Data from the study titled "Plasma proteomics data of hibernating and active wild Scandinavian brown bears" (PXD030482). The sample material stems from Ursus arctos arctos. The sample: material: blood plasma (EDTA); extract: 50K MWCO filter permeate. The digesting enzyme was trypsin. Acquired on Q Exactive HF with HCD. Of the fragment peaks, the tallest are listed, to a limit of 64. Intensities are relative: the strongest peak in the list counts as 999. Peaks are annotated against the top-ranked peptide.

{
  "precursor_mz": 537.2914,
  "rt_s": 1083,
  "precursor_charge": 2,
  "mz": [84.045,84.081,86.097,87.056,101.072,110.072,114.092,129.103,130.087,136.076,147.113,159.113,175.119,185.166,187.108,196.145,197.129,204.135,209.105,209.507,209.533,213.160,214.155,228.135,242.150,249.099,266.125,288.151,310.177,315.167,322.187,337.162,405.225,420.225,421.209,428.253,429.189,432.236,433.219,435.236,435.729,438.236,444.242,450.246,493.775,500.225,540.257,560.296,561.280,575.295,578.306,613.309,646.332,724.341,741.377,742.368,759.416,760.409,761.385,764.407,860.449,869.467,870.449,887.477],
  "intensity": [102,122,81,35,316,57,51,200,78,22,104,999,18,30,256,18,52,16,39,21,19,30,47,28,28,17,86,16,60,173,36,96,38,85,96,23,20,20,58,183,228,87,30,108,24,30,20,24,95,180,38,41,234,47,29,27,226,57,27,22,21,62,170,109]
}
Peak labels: 147.113 = y1, 310.177 = y2, 438.236 = y3, 575.295 = y4, 288.151 = y4(2+), 646.332 = y5, 759.416 = y6, 887.477 = y7, 444.242 = y7(2+), 493.775 = y8(2+), 187.108 = b2, 315.167 = b3, 428.253 = b4, 764.407 = b7, 129.103 = y1-H2O, 130.087 = y1-NH3, 420.225 = y3-H2O, 421.209 = y3-NH3, 870.449 = y7-NH3, 435.729 = y7-NH3(2+), 159.113 = a2, 209.105 = AH internal, 214.155 = QL-CO internal, 228.135 = VQ internal, 242.150 = QL internal, 266.125 = HQ internal, 322.187 = LAH internal, 337.162 = AHQ internal, 429.189 = HQY internal, 450.246 = QLAH internal, 500.225 = AHQY internal, 84.045 = imm(Q-NH3), 84.081 = imm(K-NH3), 86.097 = imm(L/I), 101.072 = imm(Q), 110.072 = imm(H), 136.076 = imm(Y)
Proposed peptide: SVQLAHQYK
Match confidence: 99%
Runners-up: none in contention
Mods: none | Backbone bonds with an ion: 8 of 8 | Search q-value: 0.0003 | Order not shown by the fragments: none